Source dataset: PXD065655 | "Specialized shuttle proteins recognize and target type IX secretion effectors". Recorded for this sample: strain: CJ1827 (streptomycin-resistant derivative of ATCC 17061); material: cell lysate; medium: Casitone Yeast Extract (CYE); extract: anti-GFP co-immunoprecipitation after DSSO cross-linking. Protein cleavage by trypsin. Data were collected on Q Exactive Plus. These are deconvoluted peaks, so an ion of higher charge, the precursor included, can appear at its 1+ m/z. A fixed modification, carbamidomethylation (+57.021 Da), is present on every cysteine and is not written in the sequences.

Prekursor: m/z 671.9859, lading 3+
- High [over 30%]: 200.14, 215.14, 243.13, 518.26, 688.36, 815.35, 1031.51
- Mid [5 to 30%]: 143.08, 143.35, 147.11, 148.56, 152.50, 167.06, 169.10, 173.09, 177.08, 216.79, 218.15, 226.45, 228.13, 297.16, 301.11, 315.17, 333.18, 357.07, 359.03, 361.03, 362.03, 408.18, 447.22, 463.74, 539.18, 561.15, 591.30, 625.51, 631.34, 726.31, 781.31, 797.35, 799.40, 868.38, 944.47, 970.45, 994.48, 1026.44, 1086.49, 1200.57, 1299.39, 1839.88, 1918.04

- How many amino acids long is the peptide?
  The peptide has 20 residues.

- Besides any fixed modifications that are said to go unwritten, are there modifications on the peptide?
  None.

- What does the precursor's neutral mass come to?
  (m/z − 1.00728) × 3 = 2012.936 Da.

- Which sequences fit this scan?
  LEATGDNNPASQQGLANDAK (99%)

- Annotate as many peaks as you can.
  y1 = 147.11, y2 = 218.15, y3 = 333.18, y4 = 447.22, y5 = 518.26, y6 = 631.34, y7 = 688.36, y9 = 944.47, y10 = 1031.51, b2 = 243.13, b8 = 815.35, y2-H2O = 200.14, y3-H2O = 315.17, y8-NH3 = 799.40, y9-H2O²⁺ = 463.74, y12-H2O²⁺ = 591.30, b8-H2O = 797.35, a2 = 215.14, PA internal = 169.10, AT internal = 173.09, AND internal = 301.11